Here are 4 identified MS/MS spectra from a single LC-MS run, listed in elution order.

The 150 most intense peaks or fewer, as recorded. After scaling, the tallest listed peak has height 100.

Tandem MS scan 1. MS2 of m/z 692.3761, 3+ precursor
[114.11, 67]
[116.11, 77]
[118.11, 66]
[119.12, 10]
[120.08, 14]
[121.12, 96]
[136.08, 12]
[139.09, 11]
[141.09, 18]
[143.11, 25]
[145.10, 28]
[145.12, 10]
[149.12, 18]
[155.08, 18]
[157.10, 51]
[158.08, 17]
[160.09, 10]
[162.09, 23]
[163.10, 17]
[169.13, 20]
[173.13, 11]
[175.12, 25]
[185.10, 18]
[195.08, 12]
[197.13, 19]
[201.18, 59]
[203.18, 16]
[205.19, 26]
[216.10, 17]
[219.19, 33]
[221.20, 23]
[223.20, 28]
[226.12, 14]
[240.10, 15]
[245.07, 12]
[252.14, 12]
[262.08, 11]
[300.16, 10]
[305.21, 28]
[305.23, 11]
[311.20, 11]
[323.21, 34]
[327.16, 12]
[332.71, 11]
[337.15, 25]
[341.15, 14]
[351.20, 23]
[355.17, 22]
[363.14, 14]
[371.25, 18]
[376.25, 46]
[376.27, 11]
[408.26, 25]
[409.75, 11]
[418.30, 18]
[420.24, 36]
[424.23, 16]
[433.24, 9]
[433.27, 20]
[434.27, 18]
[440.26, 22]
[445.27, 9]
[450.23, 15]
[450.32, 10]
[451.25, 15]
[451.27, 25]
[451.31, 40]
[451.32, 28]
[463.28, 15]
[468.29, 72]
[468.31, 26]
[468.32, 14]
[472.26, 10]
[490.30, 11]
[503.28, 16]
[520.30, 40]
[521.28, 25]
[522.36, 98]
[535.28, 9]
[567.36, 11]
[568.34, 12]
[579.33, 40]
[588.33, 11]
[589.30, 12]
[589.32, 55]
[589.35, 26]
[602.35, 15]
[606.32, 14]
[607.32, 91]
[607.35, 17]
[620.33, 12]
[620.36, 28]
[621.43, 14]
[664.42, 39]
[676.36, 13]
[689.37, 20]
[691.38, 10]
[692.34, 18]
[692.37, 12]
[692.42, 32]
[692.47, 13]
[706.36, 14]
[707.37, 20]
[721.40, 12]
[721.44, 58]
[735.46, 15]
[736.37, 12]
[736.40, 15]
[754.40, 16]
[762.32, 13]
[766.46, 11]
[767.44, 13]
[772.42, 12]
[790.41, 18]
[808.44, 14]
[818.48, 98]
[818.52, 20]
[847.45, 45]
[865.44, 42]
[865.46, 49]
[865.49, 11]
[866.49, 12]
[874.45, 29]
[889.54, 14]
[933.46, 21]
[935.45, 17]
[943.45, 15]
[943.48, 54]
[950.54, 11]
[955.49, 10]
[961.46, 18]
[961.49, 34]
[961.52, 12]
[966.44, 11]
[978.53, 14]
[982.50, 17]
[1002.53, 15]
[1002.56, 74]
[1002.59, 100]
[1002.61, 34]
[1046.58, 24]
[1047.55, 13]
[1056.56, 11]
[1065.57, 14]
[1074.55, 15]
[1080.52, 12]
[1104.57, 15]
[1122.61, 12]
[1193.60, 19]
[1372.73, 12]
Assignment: (+304.21)-DTVSTGLSGAM(+15.99)NVAK(+304.21), confident, 99%
Assigned peaks:
ion	m/z
tag reporter	114.11
tag reporter	116.11
tag reporter	118.11
tag reporter	119.12
b1	420.24
y5-NH3^2+	433.24
y1	451.32
b2-H2O	503.28
b2	521.28
y2	522.36
b3-H2O	602.35
b3	620.36
y3	621.43
y11-NH3^2+	676.36
b4-H2O	689.37
y4	735.46
b5-H2O	790.41
b5	808.44
b6-H2O	847.45
b6	865.46
y5-NH3	865.49
y5-NH3 13C	866.49
y6-CH4SO	889.54
b7	978.53
b8-H2O	1047.55
b8	1065.57
b9-H2O	1104.57
b9	1122.61

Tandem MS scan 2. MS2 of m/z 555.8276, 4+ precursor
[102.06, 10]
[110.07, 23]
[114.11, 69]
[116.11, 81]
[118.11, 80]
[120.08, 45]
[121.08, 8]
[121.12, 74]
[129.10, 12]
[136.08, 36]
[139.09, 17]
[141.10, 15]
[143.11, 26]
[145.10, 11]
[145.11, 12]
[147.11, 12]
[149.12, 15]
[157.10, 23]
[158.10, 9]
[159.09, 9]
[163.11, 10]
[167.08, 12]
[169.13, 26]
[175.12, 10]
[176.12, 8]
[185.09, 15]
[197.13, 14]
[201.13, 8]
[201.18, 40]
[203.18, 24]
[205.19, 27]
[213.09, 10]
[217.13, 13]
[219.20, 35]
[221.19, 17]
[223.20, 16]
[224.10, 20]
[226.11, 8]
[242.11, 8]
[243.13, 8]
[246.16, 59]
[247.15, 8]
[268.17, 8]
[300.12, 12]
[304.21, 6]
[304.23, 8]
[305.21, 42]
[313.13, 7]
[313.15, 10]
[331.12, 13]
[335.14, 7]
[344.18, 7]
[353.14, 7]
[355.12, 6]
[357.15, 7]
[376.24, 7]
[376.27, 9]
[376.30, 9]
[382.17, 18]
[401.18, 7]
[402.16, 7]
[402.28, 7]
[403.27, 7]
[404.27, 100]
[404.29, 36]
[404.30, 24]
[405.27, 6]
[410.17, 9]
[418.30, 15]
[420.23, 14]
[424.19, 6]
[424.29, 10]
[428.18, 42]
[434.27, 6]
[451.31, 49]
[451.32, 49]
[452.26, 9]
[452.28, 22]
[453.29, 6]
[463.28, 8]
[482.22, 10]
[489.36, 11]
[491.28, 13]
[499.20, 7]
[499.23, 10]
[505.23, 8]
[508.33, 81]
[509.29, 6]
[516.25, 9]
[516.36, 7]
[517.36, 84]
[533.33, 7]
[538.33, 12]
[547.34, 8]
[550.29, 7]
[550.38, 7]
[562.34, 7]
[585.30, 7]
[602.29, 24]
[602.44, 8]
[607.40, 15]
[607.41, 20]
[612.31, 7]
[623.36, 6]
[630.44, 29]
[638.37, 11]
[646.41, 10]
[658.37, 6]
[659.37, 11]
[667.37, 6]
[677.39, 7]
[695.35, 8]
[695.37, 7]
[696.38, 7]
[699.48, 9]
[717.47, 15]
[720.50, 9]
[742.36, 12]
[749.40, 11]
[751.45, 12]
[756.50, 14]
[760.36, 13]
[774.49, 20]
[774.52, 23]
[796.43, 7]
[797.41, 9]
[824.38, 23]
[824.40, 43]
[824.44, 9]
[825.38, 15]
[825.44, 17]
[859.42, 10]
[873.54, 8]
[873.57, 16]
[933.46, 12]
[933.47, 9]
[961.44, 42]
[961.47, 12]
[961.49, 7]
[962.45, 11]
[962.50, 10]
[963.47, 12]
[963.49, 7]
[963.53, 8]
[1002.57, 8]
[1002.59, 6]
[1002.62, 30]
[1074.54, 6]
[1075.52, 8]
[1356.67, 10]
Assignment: (+304.21)-VLLSGVEPSGADALVGK(+304.21), confident, 99%
Assigned peaks:
ion	m/z
tag reporter	114.11
tag reporter	116.11
tag reporter	118.11
tag reporter	121.12
int PSG-H2O	224.10
int PSG	242.11
y2-NH3^2+	246.16
y3^2+	304.21
tag ion	305.21
int PSGA	313.15
int SGAD	331.12
b1	404.27
b1 13C	405.27
int PSGAD	428.18
y1	451.32
y2	508.33
y8-NH3^2+	509.29
b2	517.36
y3	607.41
b3	630.44
b4-H2O	699.48
b4	717.47
y4	720.50
b5-H2O	756.50
b5	774.49
b6	873.57
b7	1002.62
Looks chimeric with: (+304.21)-FNEEHIPDSPFVVPVASPSGDAR (5+, m/z 555.08): y1 175.12, y6 602.29, y8 760.36, b4 824.40, y9 859.42, b5 961.47, b6 1074.54

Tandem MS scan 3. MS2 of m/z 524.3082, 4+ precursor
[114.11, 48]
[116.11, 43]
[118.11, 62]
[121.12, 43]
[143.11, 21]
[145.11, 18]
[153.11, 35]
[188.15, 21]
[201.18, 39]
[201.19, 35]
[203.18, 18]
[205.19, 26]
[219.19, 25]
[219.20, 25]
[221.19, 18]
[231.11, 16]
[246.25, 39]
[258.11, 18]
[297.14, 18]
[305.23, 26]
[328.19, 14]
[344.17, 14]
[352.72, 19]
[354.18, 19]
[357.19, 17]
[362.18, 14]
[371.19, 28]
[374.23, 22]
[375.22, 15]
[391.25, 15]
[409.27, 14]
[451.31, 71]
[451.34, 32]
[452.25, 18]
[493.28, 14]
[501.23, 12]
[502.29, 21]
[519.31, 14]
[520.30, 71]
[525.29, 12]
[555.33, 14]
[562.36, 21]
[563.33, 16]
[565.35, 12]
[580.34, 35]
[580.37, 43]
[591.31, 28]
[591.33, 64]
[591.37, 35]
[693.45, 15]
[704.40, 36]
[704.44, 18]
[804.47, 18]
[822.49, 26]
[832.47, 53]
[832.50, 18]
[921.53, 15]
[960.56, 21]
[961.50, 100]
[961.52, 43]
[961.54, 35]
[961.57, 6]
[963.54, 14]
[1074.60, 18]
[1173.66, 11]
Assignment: (+304.21)-SQALQELVVELEK(+304.21), confident, 99%
Assigned peaks:
ion	m/z
tag reporter	114.11
tag reporter	116.11
tag reporter	118.11
tag reporter	121.12
y1	451.31
b2-H2O	502.29
b2	520.30
y2-H2O	562.36
y2-NH3	563.33
y2	580.37
b3	591.33
y3	693.45
b4	704.40
y4-H2O	804.47
y4	822.49
b5	832.47
y5	921.53
b6	961.52
b7	1074.60
b8	1173.66

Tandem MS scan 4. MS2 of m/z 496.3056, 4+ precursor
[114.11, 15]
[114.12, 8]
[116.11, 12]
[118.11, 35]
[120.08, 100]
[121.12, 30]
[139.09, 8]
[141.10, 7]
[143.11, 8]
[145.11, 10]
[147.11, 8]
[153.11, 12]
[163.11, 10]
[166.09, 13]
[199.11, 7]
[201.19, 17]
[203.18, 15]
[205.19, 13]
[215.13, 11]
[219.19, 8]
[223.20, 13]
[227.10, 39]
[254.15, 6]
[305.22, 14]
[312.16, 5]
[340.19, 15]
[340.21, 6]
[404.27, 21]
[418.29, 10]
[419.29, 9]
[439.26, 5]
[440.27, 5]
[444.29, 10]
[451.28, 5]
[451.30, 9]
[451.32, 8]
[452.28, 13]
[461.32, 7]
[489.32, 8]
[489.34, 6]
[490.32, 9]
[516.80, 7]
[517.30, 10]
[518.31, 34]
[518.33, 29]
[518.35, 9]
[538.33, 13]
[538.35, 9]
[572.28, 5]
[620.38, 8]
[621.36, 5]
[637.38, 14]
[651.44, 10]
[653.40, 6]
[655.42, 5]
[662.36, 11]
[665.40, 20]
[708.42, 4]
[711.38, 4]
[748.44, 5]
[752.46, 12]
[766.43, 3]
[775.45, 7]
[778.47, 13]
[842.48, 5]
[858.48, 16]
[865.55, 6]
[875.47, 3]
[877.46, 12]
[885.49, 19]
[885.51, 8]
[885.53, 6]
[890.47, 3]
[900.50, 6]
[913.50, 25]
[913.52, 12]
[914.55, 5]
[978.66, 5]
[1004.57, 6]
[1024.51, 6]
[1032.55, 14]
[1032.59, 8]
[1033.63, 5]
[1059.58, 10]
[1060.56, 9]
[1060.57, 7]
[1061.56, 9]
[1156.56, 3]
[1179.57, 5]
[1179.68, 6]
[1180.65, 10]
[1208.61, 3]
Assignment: (+304.21)-VNFLPEIITLSK(+304.21), confident, 99%
Assigned peaks:
ion	m/z
tag reporter	114.11
tag reporter	114.12
tag reporter	116.11
tag reporter	118.11
tag reporter	121.12
b1	404.27
y1	451.32
a2	490.32
b2	518.33
y2	538.35
y3	651.44
b3	665.40
b4	778.47
y6	978.66
b6	1004.57

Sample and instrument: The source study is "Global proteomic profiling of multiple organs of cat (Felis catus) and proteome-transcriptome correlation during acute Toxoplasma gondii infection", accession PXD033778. Derived from Felis catus. Conditions of this sample: time: 7 days post-infection. For digestion, trypsin was used. Recorded on TripleTOF 5600.